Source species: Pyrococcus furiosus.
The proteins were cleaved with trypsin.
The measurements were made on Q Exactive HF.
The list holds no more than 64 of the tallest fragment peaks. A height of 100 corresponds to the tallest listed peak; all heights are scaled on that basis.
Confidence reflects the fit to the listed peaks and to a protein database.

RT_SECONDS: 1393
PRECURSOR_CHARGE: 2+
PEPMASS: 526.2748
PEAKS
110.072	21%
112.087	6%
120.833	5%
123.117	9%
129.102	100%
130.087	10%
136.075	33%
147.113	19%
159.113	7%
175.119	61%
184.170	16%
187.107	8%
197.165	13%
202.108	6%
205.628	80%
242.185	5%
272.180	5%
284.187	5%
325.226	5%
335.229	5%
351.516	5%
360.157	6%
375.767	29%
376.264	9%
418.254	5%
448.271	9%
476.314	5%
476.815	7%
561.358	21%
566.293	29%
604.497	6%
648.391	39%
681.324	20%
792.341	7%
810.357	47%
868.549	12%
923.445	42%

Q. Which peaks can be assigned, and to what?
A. 112.087 is imm R-NH3; 136.075 is imm Y; 175.119 is y1; 242.185 is b2; 566.293 is y4; 681.324 is y5; 792.341 is y6-H2O; 810.357 is y6; 923.445 is y7

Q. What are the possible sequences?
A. KLEDYIDR 0.99

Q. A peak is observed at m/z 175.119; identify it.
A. The ion observed at m/z 175.119 is y1. It represents the last residue (R), charge 1+.